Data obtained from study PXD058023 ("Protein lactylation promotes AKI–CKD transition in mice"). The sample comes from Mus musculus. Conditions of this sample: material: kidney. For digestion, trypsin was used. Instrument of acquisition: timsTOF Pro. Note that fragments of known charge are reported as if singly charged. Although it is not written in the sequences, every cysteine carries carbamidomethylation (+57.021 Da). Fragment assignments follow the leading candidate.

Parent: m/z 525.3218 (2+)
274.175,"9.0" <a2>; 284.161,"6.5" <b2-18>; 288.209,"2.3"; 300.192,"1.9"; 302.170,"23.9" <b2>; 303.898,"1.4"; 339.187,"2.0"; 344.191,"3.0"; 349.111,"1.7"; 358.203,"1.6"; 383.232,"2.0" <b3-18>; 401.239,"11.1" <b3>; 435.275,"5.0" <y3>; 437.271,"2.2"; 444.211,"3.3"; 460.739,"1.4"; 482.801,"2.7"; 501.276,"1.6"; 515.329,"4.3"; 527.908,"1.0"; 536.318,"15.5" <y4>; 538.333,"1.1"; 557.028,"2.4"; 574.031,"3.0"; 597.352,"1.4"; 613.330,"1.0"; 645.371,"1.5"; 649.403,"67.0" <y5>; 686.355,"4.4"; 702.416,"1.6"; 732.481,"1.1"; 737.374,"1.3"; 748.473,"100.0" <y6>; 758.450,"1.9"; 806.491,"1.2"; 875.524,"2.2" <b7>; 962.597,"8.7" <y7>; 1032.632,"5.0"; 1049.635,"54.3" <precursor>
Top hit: SK[hydroxyisobutyryl]VLTFLR [90%]
Error: +0.9 ppm
Share of listed intensity explained: 84%
Source protein: Heat shock protein 105 kDa (Hsph1, Q61699)
Protein positions: 429-436
Species: Mus musculus
Cleavage: one end was not made by the enzyme
Residues the ladder does not order: F6-L7